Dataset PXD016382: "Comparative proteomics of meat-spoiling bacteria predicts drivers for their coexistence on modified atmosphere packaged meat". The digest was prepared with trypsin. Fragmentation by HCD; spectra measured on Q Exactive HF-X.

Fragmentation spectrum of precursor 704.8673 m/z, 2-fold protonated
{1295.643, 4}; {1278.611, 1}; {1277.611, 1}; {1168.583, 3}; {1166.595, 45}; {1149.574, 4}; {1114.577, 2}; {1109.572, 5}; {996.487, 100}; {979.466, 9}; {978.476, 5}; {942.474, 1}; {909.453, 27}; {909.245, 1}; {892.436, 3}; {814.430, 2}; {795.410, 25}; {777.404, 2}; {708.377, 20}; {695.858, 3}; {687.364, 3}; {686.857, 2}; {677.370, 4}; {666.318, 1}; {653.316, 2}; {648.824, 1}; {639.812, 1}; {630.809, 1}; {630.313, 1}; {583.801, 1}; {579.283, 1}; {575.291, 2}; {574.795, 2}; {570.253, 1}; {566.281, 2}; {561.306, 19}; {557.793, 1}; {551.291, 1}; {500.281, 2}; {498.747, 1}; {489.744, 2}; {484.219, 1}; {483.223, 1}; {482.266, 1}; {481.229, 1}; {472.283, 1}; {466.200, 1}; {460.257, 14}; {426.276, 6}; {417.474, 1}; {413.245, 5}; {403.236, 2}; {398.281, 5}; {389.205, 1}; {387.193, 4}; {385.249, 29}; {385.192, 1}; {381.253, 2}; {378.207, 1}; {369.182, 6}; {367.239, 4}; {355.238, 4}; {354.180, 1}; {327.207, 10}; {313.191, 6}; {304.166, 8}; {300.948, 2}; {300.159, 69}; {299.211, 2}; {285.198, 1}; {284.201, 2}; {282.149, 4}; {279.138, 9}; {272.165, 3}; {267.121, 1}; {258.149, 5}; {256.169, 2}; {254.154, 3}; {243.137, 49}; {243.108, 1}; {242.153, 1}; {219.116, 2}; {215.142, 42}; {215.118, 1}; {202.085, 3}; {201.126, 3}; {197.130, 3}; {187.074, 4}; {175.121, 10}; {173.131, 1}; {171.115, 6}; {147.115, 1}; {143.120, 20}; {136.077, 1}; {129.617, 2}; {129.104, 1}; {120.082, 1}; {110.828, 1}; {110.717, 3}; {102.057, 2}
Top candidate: LEGISNSFTGVER (firm)
PTMs: none
Calculated mass: 1407.6994 Da
Error: +14.6 ppm
Bond coverage: 12 of 12
Species: Carnobacterium maltaromaticum
Residues the ladder does not order: none
Assignments: 175.121 y1 +R, 304.166 y2 +E, 403.236 y3 +V, 460.257 y4 +G, 561.306 y5 +T, 708.377 y6 +F, 795.410 y7 +S, 909.453 y8 +N, 996.487 y9 +S, 498.747 y9^2+, 1109.572 y10 +I, 1166.595 y11 +G, 583.801 y11^2+, 1295.643 y12 +E, 243.137 b2 +LE, 300.159 b3 +G, 413.245 b4 +I, 500.281 b5 +S, 777.404 y7-H2O, 389.205 y7-H2O^2+, 892.436 y8-NH3, 978.476 y9-H2O, 979.466 y9-NH3, 489.744 y9-H2O^2+, 1149.574 y11-NH3, 574.795 y11-H2O^2+, 575.291 y11-NH3^2+, 1278.611 y12-NH3, 639.812 y12-NH3^2+, 282.149 b3-H2O, 482.266 b5-H2O, 215.142 a2, 272.165 a3, 385.249 a4, 472.283 a5, 695.858 p-H2O^2+, 143.120 internal GI-CO, 171.115 internal GI, 173.131 internal IS-CO, 187.074 internal EG, 201.126 internal IS, 202.085 internal SN, 258.149 internal GIS, 387.193 internal EGIS, 102.057 Imm-E, 120.082 Imm-F